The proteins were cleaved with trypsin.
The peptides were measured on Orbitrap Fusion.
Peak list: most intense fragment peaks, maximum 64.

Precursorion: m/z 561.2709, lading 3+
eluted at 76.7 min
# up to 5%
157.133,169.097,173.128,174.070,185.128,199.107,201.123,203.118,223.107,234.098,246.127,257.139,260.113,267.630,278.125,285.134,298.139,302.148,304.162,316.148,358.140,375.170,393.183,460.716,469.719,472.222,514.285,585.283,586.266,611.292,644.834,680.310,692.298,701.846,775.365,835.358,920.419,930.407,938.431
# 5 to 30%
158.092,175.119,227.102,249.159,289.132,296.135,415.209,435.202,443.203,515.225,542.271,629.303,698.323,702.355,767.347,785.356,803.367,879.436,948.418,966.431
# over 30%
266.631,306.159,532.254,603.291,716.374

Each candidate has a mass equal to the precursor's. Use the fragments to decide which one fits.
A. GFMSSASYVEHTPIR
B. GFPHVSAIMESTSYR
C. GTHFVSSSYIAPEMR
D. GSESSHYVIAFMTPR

Selected: C, GTHFVSSSYIAPEMR.

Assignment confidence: confident, 99%
Ions assigned:
| m/z | ion |
|---|---|
| 157.133 | internal IA-CO |
| 158.092 | y1-NH3 |
| 169.097 | internal AP |
| 175.119 | y1 |
| 185.128 | internal IA |
| 199.107 | internal PE-CO |
| 227.102 | internal PE |
| 257.139 | internal HF-CO |
| 266.631 | y4^2 |
| 278.125 | b3-H2O |
| 285.134 | internal HF |
| 289.132 | y2-NH3 |
| 296.135 | b3 |
| 298.139 | internal APE |
| 302.148 | y5^2 |
| 306.159 | y2 |
| 358.140 | internal PEM |
| 393.183 | b8-H2O^2 |
| 415.209 | a4 |
| 435.202 | y3 |
| 443.203 | b4 |
| 515.225 | y4-NH3 |
| 532.254 | y4 |
| 542.271 | b5 |
| 585.283 | y5-H2O |
| 586.266 | y5-NH3 |
| 603.291 | y5 |
| 611.292 | b6-H2O |
| 629.303 | b6 |
| 698.323 | b7-H2O |
| 716.374 | y6 |
| 785.356 | b8-H2O |
| 803.367 | b8 |
| 879.436 | y7 |
| 938.431 | a9 |
| 948.418 | b9-H2O |
| 966.431 | b9 |